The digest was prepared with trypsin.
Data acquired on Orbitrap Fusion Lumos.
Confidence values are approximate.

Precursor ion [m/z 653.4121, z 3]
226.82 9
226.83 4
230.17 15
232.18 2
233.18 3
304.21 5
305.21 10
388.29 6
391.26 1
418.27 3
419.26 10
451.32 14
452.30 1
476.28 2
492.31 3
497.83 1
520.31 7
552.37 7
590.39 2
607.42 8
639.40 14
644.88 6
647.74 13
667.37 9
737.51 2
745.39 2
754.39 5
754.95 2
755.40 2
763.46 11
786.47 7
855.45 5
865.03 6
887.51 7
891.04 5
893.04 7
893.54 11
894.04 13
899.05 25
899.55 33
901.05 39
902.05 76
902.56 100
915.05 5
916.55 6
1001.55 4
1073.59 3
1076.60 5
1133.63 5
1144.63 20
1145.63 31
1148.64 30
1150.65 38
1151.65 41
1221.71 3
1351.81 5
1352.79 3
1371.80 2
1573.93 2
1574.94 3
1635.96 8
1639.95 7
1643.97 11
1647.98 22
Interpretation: (tmtpro)-K(tmtpro)ASVEIDRK(tmtpro), probability 90%
Formula: C68[13C]21H155N17[15N]6O24
Error: +0.1 ppm
Share of listed intensity explained: 9%
Bonds covered: 5 of 8
Measured neutral mass: 1957.214 Da
Peak annotations: {"304.21": "y(2)^2", "305.21": "whole tag", "418.27": "y(4)^2", "451.32": "y(1)", "497.83": "b(4)^2", "590.39": "y(2)-17", "607.42": "y(2)", "647.74": "precursor-17^3", "737.51": "b(1)", "1221.71": "y(8)", "1351.81": "b(7)"}